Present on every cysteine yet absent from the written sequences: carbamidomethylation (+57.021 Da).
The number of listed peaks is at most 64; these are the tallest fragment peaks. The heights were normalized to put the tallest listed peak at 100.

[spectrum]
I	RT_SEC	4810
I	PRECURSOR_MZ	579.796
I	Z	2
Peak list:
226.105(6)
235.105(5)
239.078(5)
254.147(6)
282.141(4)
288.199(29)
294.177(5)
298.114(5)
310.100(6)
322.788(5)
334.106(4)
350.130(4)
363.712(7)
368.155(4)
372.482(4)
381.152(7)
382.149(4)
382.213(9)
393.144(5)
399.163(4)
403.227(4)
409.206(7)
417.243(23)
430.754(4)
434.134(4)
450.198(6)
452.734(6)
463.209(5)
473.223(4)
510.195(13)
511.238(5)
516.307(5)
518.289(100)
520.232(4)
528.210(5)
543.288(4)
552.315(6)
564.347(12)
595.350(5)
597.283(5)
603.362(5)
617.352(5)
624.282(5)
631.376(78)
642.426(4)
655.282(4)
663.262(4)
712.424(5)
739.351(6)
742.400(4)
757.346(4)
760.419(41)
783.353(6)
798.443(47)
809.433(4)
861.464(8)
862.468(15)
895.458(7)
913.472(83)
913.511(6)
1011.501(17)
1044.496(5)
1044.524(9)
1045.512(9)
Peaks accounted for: 288.199 = y2 +LR, 417.243 = y3 +E, 518.289 = y4 +T, 631.376 = y5 +L, 760.419 = y6 +E, 861.464 = y7 +T, 298.114 = b2 +(-17.03)-QW, 399.163 = b3 +T, 528.210 = b4 +E, 742.400 = y6-18, 381.152 = b3-18, 510.195 = b4-18, 473.223 = int ELTE
Ranked matches:
#1 (-17.03)-QWTELTELR, probable
Modified residues: cyclisation to pyroglutamate on the N-terminus | Formula: C52H79N13O17 | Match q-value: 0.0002 | Protein: Uncharacterized protein LOC113062365 (LOC113062365, A0A6P6LTY4) | Location: 262-270

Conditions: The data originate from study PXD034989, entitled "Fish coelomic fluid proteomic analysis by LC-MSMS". Proteins were cut into peptides with trypsin. Analysis was carried out on timsTOF Pro.